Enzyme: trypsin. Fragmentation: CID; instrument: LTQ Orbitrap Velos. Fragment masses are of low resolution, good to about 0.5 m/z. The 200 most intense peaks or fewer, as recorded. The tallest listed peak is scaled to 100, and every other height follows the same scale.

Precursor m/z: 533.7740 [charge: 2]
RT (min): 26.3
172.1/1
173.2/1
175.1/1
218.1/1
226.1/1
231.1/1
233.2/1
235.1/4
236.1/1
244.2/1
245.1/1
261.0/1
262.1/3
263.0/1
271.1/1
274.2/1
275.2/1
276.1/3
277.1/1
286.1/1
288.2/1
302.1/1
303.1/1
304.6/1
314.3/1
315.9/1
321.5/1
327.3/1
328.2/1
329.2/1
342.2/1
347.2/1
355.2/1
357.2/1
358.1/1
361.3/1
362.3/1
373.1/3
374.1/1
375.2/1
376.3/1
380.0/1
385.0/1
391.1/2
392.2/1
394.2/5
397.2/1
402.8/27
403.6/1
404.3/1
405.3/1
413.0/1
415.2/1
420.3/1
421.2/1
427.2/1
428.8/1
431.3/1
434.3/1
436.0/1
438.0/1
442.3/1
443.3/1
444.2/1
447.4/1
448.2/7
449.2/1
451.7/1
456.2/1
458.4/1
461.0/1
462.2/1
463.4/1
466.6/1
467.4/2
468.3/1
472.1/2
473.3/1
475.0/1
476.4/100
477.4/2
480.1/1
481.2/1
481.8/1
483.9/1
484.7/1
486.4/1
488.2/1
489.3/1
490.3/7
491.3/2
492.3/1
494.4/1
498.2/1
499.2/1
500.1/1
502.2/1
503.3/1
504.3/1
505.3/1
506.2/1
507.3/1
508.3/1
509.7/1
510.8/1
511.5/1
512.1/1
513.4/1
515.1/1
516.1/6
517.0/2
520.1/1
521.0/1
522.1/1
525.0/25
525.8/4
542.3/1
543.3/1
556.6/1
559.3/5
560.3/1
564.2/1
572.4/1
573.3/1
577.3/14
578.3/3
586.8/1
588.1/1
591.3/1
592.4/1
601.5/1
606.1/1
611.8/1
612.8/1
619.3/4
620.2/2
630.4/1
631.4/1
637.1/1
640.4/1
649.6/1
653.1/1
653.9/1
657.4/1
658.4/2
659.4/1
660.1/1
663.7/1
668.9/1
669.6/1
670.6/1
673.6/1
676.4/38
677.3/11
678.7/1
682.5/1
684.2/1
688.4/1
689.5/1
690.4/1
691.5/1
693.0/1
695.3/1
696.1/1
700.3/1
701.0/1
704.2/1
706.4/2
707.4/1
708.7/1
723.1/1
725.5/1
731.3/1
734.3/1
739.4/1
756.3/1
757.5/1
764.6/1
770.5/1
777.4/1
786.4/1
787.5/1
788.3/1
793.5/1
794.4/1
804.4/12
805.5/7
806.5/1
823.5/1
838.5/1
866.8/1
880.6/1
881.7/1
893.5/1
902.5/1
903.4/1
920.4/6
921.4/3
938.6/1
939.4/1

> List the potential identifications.
DFKVESVDK
Certainty: confident

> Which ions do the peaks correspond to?
262.1	y2
448.2	y4
577.3	y5
676.4	y6
804.4	y7
402.8	y7 2+
476.4	y8 2+
391.1	b3
490.3	b4
619.3	b5
920.4	b8
559.3	y5-H2O
658.4	y6-H2O
373.1	b3-H2O
472.1	b4-H2O
235.1	a2
525.0	precursor-H2O 2+
374.1	b3-H2O M+1
392.2	b3 M+1
449.2	y4 M+1
491.3	b4 M+1
560.3	y5-H2O M+1
578.3	y5 M+1
620.2	b5 M+1
659.4	y6-H2O M+1
677.3	y6 M+1
921.4	b8 M+1

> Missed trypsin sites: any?
The peptide has 1, after K3.

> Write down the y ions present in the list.
y2, y4, y5, y6, y7 and y8.